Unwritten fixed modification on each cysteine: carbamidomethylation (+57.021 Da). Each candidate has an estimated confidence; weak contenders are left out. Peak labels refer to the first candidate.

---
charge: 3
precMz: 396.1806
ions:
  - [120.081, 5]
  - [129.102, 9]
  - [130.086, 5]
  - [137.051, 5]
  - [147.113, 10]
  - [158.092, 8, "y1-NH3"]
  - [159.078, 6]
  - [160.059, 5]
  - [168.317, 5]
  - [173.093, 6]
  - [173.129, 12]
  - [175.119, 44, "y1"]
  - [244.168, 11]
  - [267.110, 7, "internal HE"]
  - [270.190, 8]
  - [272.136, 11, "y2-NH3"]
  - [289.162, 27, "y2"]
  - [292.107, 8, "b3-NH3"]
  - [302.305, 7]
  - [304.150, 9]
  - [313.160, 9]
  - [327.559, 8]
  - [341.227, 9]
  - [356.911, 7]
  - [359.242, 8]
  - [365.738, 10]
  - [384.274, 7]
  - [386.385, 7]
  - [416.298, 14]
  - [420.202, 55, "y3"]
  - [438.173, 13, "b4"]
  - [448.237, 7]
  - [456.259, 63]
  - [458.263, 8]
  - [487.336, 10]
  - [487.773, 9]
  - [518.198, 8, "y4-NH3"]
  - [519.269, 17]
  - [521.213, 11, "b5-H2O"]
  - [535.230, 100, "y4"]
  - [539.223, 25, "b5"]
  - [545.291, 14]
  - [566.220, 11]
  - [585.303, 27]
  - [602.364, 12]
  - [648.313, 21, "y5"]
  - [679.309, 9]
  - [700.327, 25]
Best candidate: GNHETLDMNR - 0.99
Elemental formula: C46H75N17O18S | Calculated mass: 1185.5197 Da | Error: +0.3 ppm | Cleavages seen: 6 of 9 | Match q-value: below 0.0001 | Measured neutral mass: 1185.520 Da | Order taken from the database: G1-E4

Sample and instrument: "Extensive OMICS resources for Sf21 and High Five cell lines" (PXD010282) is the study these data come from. Organisms in this study: Spodoptera frugiperda and Trichoplusia ni. Sample details: strain: High Five; material: cells; extract: tryptic peptides, high pH reversed-phase prefractionated; method: MaxQuant Andromeda peak list, HCD FTMS. The proteins had been digested by trypsin. The software merged each recognised isotope cluster into one peak at charge 1.